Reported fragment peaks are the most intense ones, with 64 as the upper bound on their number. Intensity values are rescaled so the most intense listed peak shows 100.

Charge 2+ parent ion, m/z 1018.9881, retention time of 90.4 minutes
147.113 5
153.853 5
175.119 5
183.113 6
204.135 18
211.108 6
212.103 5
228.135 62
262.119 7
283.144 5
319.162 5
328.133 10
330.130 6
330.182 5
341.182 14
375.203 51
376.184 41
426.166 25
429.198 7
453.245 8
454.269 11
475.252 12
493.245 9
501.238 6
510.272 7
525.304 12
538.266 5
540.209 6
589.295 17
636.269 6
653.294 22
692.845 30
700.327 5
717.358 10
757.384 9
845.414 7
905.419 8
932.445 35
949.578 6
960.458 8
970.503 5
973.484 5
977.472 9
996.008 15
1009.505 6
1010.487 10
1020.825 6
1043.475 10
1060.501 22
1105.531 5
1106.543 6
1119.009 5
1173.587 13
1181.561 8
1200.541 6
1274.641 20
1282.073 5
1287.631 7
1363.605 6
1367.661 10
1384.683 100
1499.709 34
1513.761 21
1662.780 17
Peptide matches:
1) LNFYDPNLQSQQNVGDGK	firm, 99%
Modified residues: none; Theoretical neutral mass: 2035.9599 Da; Error: +0.8 ppm; Matched intensity: 72%; Bond coverage: 16 of 17; Observed mass: 2035.962 Da
Ions assigned: [(147.113, "y1"), (204.135, "y2"), (319.162, "y3"), (376.184, "y4"), (475.252, "y5"), (589.295, "y6"), (717.358, "y7"), (845.414, "y8"), (932.445, "y9"), (1060.501, "y10"), (1173.587, "y11"), (1287.631, "y12"), (1384.683, "y13"), (692.845, "y13^2"), (1499.709, "y14"), (1662.780, "y15"), (905.419, "y16^2"), (228.135, "b2"), (375.203, "b3"), (538.266, "b4"), (653.294, "b5"), (977.472, "b8"), (1105.531, "b9"), (700.327, "y7-17"), (1043.475, "y10-17"), (1367.661, "y13-17"), (211.108, "b2-17"), (636.269, "b5-17"), (510.272, "a4"), (212.103, "internal PN"), (262.119, "internal NF"), (426.166, "internal FYD"), (453.245, "internal PNLQ"), (540.209, "internal NFYD"), (1106.543, "b9 13C")]

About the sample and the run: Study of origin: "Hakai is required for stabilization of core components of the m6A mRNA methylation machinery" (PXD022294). The sample material stems from Drosophila melanogaster. Conditions of this sample: strain: S2R+; material: cells; silac mix: Hakai knockdown (heavy) vs lacZ control knockdown (light), forward. Cleavage enzyme: trypsin. Recorded with HCD fragmentation (instrument: Q Exactive Plus).